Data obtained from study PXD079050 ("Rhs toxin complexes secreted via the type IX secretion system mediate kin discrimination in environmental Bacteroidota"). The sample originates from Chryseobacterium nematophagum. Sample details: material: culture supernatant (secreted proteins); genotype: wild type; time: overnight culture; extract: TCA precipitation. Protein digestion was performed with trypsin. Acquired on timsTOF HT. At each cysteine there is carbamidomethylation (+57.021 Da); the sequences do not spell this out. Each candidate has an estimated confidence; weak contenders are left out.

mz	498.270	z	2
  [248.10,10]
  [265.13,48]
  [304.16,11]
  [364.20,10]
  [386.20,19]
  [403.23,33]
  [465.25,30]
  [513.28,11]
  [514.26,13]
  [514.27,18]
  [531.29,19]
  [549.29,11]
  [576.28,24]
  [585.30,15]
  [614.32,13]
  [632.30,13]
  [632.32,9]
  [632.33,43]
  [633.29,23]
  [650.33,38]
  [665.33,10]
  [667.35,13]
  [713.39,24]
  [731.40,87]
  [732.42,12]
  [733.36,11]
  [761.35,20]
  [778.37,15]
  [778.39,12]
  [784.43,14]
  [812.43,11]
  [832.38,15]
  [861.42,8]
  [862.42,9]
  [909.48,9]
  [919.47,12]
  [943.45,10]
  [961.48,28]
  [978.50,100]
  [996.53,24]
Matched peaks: nothing assigned
Matches: none found
Neutral mass: 994.525 Da